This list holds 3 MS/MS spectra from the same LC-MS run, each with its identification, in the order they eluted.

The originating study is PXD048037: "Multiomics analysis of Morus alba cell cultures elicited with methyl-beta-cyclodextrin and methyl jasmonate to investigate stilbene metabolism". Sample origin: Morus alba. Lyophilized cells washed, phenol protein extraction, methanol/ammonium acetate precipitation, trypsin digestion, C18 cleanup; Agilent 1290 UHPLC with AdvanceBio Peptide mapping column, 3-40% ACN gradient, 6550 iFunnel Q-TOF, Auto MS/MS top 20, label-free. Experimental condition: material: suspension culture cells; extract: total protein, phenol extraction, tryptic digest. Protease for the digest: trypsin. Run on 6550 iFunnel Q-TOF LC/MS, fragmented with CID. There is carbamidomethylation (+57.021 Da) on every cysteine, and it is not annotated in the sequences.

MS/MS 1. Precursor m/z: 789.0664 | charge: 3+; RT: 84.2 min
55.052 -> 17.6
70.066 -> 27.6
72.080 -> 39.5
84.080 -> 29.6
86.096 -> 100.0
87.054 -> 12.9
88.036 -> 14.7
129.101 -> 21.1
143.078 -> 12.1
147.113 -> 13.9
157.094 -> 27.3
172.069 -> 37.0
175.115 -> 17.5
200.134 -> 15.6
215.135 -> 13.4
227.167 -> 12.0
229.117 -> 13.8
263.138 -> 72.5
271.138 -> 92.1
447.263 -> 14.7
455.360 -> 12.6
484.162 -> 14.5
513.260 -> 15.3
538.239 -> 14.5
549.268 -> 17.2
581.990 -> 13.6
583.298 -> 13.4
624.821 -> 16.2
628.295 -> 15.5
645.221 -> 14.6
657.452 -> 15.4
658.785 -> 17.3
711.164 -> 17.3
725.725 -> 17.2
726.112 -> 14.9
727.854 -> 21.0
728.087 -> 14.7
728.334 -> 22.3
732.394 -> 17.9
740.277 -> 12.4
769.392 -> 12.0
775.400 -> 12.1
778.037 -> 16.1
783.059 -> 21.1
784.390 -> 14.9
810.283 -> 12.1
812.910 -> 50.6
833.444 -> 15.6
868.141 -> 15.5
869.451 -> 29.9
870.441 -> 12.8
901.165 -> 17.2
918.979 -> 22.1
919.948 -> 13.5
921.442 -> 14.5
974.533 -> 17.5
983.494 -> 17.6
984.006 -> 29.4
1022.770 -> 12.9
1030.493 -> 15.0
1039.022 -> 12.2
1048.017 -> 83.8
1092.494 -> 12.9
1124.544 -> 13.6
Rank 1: NGVEEVLGLGSLSDYEKEGLEK
Confidence in the match: 90%
Calculated mass: 2364.1697 Da
Precursor error: +3.3 ppm
Cleavages seen: 9 of 21
From protein: Malate dehydrogenase (L484_018688, W9S9W9)
Precursor neutral mass: 2364.177 Da
Annotation: 86.096 is L/I immonium | 271.138 is b3 | 1048.017 is y19^2 | 812.910 is y15^2 | 72.080 is V immonium | 172.069 is b2 | 869.451 is y16^2 | 84.080 is K-NH3 immonium | 918.979 is y17^2 | 129.101 is y1-H2O | 783.059 is parent-H2O^3 | 727.854 is y13^2 | 983.494 is y18^2 | 628.295 is b6 | 784.390 is y14^2 | 147.113 is y1 | 229.117 is VE internal | 87.054 is a1 | 1039.022 is y19-H2O^2 | 775.400 is y14-H2O^2

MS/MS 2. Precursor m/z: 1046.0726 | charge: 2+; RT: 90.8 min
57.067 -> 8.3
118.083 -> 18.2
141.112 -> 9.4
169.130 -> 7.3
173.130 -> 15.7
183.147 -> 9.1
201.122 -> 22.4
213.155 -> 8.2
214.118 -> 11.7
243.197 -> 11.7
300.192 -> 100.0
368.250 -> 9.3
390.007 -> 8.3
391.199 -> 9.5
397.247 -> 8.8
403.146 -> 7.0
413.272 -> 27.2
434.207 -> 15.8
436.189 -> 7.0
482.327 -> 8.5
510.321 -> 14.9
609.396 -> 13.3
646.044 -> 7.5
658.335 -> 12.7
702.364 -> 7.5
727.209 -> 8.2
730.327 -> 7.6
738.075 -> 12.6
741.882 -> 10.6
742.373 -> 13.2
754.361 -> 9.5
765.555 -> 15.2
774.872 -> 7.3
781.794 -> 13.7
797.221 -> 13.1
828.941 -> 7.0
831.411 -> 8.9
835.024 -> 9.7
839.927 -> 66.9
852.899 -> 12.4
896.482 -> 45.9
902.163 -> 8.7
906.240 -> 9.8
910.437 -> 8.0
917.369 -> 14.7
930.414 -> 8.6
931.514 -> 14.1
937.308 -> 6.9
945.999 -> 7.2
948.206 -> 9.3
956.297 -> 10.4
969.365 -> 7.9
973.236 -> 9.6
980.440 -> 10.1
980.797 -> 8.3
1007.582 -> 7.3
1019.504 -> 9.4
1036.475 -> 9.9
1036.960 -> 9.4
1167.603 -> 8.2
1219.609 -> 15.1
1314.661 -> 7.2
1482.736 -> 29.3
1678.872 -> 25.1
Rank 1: SLVLPVPAFNVINGGSHAGNK
Confidence in the match: 90%
Calculated mass: 2090.1273 Da
Precursor error: +1.6 ppm
Cleavages seen: 7 of 20
From protein: phosphopyruvate hydratase (L484_003561, W9RDF9)
Precursor neutral mass: 2090.131 Da
Annotation: 300.192 is b3 | 839.927 is y17^2 | 896.482 is y18^2 | 1482.736 is y15 | 413.272 is b4 | 1678.872 is y17 | 201.122 is b2 | 173.130 is a2 | 510.321 is b5 | 609.396 is b6 | 214.118 is NV internal | 741.882 is y15^2 | 831.411 is y17-NH3^2 | 1167.603 is y12 | 1314.661 is y13 | 945.999 is y19^2

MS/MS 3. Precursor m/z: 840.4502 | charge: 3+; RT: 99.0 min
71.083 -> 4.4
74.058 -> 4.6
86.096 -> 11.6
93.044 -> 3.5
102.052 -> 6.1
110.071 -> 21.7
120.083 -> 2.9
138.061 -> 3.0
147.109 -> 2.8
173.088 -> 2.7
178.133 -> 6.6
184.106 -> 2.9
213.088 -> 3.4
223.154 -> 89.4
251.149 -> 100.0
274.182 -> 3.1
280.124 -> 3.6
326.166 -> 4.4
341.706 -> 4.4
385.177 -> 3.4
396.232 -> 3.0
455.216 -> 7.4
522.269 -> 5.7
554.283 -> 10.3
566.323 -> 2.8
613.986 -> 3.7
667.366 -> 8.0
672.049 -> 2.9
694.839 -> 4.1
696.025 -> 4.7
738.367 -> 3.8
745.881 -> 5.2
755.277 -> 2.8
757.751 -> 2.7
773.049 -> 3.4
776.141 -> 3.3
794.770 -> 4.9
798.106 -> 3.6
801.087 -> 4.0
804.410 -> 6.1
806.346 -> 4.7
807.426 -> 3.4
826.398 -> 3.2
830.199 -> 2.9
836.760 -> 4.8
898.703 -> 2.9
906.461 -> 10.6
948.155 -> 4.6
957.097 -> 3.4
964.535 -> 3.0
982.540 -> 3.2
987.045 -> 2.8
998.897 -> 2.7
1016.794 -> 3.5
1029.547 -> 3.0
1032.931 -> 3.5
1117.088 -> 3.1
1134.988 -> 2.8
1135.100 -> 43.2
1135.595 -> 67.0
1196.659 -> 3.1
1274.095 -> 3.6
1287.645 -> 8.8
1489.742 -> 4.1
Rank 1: HIPDLEVLITTPFHPAYVTAER
Confidence in the match: 90%
Calculated mass: 2518.3220 Da
Precursor error: +2.7 ppm
Cleavages seen: 8 of 21
From protein: Formate dehydrogenase, mitochondrial (L484_008428, W9SX88)
Precursor neutral mass: 2518.329 Da
Annotation: 251.149 is b2 | 223.154 is a2 | 1135.595 is y20^2+i | 1135.100 is y20^2 | 110.071 is H immonium | 86.096 is L/I immonium | 906.461 is y8 | 554.283 is PDLEV internal | 1287.645 is y11 | 667.366 is PDLEVL internal | 804.410 is b7 | 522.269 is y9^2 | 694.839 is y12^2 | 1489.742 is y13 | 738.367 is y6 | 213.088 is PD internal | 807.426 is b14^2 | 120.083 is F immonium | 566.323 is b10^2